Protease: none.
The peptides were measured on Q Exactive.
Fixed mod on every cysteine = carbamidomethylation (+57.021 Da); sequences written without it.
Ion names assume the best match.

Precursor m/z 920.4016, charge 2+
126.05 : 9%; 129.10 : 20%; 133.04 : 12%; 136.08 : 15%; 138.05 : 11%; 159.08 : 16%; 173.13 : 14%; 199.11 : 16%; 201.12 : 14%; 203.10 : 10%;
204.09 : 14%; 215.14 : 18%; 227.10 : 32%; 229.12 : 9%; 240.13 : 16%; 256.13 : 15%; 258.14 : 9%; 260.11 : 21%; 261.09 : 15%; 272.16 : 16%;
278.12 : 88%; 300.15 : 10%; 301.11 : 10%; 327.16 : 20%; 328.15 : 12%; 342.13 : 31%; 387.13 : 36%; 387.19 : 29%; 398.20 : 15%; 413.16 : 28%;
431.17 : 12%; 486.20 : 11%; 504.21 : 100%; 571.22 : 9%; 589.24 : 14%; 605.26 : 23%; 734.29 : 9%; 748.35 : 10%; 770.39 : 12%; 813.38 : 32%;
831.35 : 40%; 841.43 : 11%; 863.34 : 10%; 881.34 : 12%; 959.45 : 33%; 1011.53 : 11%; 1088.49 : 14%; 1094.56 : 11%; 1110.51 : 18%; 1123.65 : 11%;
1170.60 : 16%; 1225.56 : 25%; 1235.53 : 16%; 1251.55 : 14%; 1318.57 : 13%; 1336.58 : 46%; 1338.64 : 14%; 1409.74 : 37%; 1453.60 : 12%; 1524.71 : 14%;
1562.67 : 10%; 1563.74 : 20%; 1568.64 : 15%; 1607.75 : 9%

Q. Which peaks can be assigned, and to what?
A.
* 278.12 = y(2)
* 504.21 = y(4)
* 605.26 = y(5)
* 831.35 = y(7)
* 959.45 = y(8)
* 1088.49 = y(9)
* 1251.55 = y(10)
* 1453.60 = y(12)
* 1568.64 = y(13)
* 159.08 = b(2)
* 272.16 = b(3)
* 387.19 = b(4)
* 589.24 = b(6)
* 881.34 = b(8)
* 1235.53 = b(11)
* 1336.58 = b(12)
* 1562.67 = b(14)
* 260.11 = y(2)-H2O
* 486.20 = y(4)-H2O
* 863.34 = b(8)-H2O
* 1318.57 = b(12)-H2O
* 199.11 = TP internal
* 201.12 = ID-CO internal
* 227.10 = PE internal
* 229.12 = ID internal
* 240.13 = EK-H2O internal
* 258.14 = EK internal
* 387.13 = PEC internal
* 431.17 = IDSD internal
* 133.04 = immonium C(cam)
* 136.08 = immonium Y

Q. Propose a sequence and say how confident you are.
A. TGIDSDYEKPETPECV
Assignment confidence: almost certain, 99%
Runners-up: none close

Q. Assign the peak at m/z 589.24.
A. m/z 589.24: b(6), the first 6 residues (TGIDSD), charge 1+.

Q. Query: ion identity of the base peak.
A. The ion y(4) gives the peak at m/z 504.21; it corresponds to the last 4 residues (PECV), charge 1+.

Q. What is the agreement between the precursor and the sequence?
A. Calc. m/z 920.4013, error +0.3 ppm.